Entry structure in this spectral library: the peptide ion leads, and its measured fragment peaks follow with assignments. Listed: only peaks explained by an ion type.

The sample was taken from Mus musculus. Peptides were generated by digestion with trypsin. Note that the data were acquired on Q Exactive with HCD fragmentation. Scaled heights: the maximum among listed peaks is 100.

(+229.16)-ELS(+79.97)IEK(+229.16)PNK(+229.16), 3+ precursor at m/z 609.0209
230.171|100 "intact tag"
331.219|17 "a1"
359.213|33 "b1"
376.276|18 "y1"
444.303|6 "a2"
472.295|11 "b2"
472.820|15 "y4++"
473.291|3 "y2-NH3"
487.309|4 "int. EK(+229.16)"
490.320|8 "y2"
537.342|4 "y5++"
541.320|17 "b3-H3PO4"
570.857|8 "b6-H3PO4++"
576.362|37 "precursor-H3PO4+++"
587.373|53 "y3"
593.883|5 "y6++"
628.392|4 "y7-H3PO4++"
654.404|8 "b4-H3PO4"
684.936|7 "y8-H3PO4++"
783.446|10 "b5-H3PO4"
Conf.: secure, 99%

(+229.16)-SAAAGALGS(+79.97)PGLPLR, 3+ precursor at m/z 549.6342
155.082|10 "int. PG"
158.093|6 "y1-NH3"
175.119|29 "y1"
183.150|11 "int. LP-CO"
211.145|9 "int. LP"
230.171|27 "intact tag"
268.166|4 "int. PGL"
271.177|5 "y2-NH3"
288.204|2 "y2"
289.207|3 "a1"
317.203|9 "b1"
326.711|4 "y6++"
360.245|7 "a2"
361.222|2 "y7-H3PO4++"
368.230|24 "y3-NH3"
385.256|37 "y3"
388.240|22 "b2"
389.732|5 "y8-H3PO4++"
431.282|9 "a3"
459.277|45 "b3"
498.341|10 "y4"
502.320|5 "a4"
530.315|27 "b4"
555.362|26 "y5"
559.342|3 "a5"
587.336|100 "b5"
630.379|22 "a6"
652.415|22 "y6"
658.373|46 "b6"
721.437|2 "y7-H3PO4"
771.458|5 "b7"
778.458|39 "y8-H3PO4"
891.543|7 "y9-H3PO4"
897.501|4 "b9-H3PO4"
Conf.: secure, 99%

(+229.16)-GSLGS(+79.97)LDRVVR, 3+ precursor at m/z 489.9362
157.109|5 "y1-H2O"
158.093|21 "y1-NH3"
175.119|81 "y1"
230.171|100 "intact tag"
265.183|24 "y4++"
274.188|7 "y2"
287.191|6 "b1"
346.229|7 "a2"
373.257|16 "y3"
374.224|31 "b2"
457.277|34 "precursor-H3PO4+++"
459.314|9 "a3"
487.308|16 "b3"
499.286|15 "b8-H3PO4++"
512.332|8 "y4-NH3"
544.330|13 "b4"
627.358|18 "y5-NH3"
841.469|7 "b7-H3PO4"
Conf.: secure, 99%